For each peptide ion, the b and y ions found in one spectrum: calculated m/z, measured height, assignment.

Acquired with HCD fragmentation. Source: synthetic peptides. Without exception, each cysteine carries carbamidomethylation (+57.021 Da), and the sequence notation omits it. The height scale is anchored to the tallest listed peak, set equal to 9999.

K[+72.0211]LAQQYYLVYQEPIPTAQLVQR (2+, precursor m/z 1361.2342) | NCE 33
mz[175.119]=1188 [y1],
mz[303.178]=1089 [y2],
mz[314.207]=2190 [b2],
mz[385.245]=2427 [b3],
mz[402.246]=778 [y3],
mz[513.303]=973 [b4],
mz[515.330]=1013 [y4],
mz[641.362]=1025 [b5],
mz[643.389]=786 [y5],
mz[714.426]=666 [y6],
mz[804.425]=973 [b6],
mz[815.473]=231 [y7],
mz[912.526]=8095 [y8],
mz[967.488]=1001 [b7],
mz[1025.610]=389 [y9],
mz[1080.572]=605 [b8],
mz[1122.663]=9999 [y10],
mz[1179.641]=467 [b9],
mz[1251.706]=4091 [y11],
mz[1342.704]=172 [b10],
mz[1379.764]=3264 [y12],
mz[1542.828]=8373 [y13],
mz[1641.896]=3374 [y14],
mz[1754.980]=2110 [y15],
mz[1918.043]=1388 [y16]

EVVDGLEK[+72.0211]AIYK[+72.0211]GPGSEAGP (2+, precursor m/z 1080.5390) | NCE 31
mz[116.071]=4152 [y1],
mz[173.092]=4995 [y2],
mz[229.118]=1664 [b2],
mz[244.129]=2361 [y3],
mz[328.187]=429 [b3],
mz[373.172]=562 [y4],
mz[460.204]=193 [y5],
mz[517.225]=394 [y6],
mz[613.319]=1359 [b6],
mz[614.278]=3772 [y7],
mz[671.299]=9999 [y8],
mz[742.362]=603 [b7],
mz[774.383]=355 [y14²⁺],
mz[871.416]=3110 [y9],
mz[894.457]=197 [b16²⁺],
mz[942.478]=1341 [b8],
mz[994.497]=198 [b18²⁺],
mz[1013.515]=2859 [b9],
mz[1034.479]=2481 [y10],
mz[1126.599]=1958 [b10],
mz[1218.600]=164 [y12],
mz[1289.662]=541 [b11],
mz[1418.716]=264 [y13],
mz[1489.778]=729 [b12]

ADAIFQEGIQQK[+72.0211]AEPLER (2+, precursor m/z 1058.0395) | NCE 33
mz[175.119]=4829 [y1],
mz[258.108]=4785 [b3],
mz[371.193]=2049 [b4],
mz[514.298]=9999 [y4],
mz[643.341]=2394 [y5],
mz[714.378]=1982 [y6],
mz[914.494]=1600 [y7],
mz[1042.553]=3371 [y8],
mz[1170.611]=4682 [y9],
mz[1340.717]=6616 [y11],
mz[1469.759]=3613 [y12],
mz[1744.886]=1998 [y14]

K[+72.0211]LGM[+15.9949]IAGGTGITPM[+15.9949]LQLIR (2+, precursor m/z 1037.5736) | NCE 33
mz[175.119]=5419 [y1],
mz[288.203]=2312 [y2],
mz[314.207]=7695 [b2],
mz[371.229]=9999 [b3],
mz[401.287]=1268 [y3],
mz[518.264]=9286 [b4],
mz[529.346]=1647 [y4],
mz[631.348]=1350 [b5],
mz[886.518]=8285 [y7],
mz[987.566]=5273 [y8],
mz[1157.671]=4543 [y10],
mz[1258.719]=1350 [y11],
mz[1315.740]=3193 [y12],
mz[1372.762]=9623 [y13],
mz[1443.799]=9604 [y14],
mz[1556.883]=2304 [y15]

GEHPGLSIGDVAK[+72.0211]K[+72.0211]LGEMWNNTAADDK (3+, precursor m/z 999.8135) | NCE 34
mz[147.113]=1650 [y1],
mz[187.071]=736 [b2],
mz[262.140]=4638 [y2],
mz[324.130]=1763 [b3],
mz[377.167]=3857 [y3],
mz[421.183]=250 [b4],
mz[448.204]=4924 [y4],
mz[478.204]=529 [b5],
mz[482.230]=281 [b10²⁺],
mz[519.241]=4748 [y5],
mz[591.289]=2054 [b6],
mz[620.289]=3442 [y6],
mz[667.341]=570 [b13²⁺],
mz[678.321]=1373 [b7],
mz[734.332]=4094 [y7],
mz[767.399]=1327 [b14²⁺],
mz[791.405]=1642 [b8],
mz[823.941]=276 [b15²⁺],
mz[848.374]=6440 [y8],
mz[916.973]=232 [b17²⁺],
mz[963.453]=4726 [b10],
mz[1034.454]=7538 [y9],
mz[1062.521]=4013 [b11],
mz[1132.554]=451 [b20²⁺],
mz[1133.559]=5644 [b12],
mz[1165.494]=4870 [y10],
mz[1294.537]=2104 [y11],
mz[1333.675]=7450 [b13],
mz[1351.558]=9999 [y12],
mz[1464.642]=4069 [y13],
mz[1533.791]=2055 [b14],
mz[1646.875]=788 [b15],
mz[1664.758]=1274 [y14],
mz[1832.939]=248 [b17]

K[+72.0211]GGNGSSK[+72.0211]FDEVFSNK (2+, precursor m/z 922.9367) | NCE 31
mz[147.113]=9999 [y1],
mz[258.145]=1598 [b2],
mz[261.156]=5156 [y2],
mz[315.166]=4802 [b3],
mz[348.188]=4108 [y3],
mz[429.209]=1742 [b4],
mz[493.235]=1103 [y8²⁺],
mz[495.256]=6816 [y4],
mz[504.243]=277 [b9²⁺],
mz[573.263]=148 [b6],
mz[593.293]=3051 [y9²⁺],
mz[594.325]=3335 [y5],
mz[660.295]=426 [b7],
mz[675.812]=537 [b12²⁺],
mz[723.367]=1615 [y6],
mz[838.394]=1983 [y7],
mz[860.411]=569 [b8],
mz[985.463]=4782 [y8],
mz[1185.579]=1049 [y9],
mz[1272.611]=2383 [y10],
mz[1416.664]=2798 [y12],
mz[1587.729]=1238 [y14],
mz[1644.750]=319 [y15]

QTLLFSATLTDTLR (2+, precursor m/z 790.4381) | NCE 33
mz[175.119]=1645 [y1],
mz[230.114]=2990 [b2],
mz[288.203]=418 [y2],
mz[343.198]=1794 [b3],
mz[389.251]=2302 [y3],
mz[456.282]=633 [b4],
mz[504.278]=327 [y4],
mz[605.325]=884 [y5],
mz[718.409]=1219 [y6],
mz[761.419]=205 [b7],
mz[819.457]=2717 [y7],
mz[890.494]=3134 [y8],
mz[977.526]=8739 [y9],
mz[1124.595]=9999 [y10],
mz[1237.679]=4431 [y11],
mz[1350.763]=2466 [y12]

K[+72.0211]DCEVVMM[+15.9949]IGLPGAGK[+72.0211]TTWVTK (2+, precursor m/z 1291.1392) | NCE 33
mz[147.113]=378 [y1],
mz[248.160]=906 [y2],
mz[316.150]=1341 [b2],
mz[347.229]=2087 [y3],
mz[533.308]=1394 [y4],
mz[634.356]=1082 [y5],
mz[735.404]=1075 [y6],
mz[992.541]=1553 [y8],
mz[1053.552]=416 [y19²⁺],
mz[1063.578]=430 [y9],
mz[1120.600]=459 [y10],
mz[1217.652]=9999 [y11],
mz[1330.737]=509 [y12],
mz[1387.758]=3193 [y13],
mz[1500.842]=951 [y14],
mz[1647.877]=539 [y15]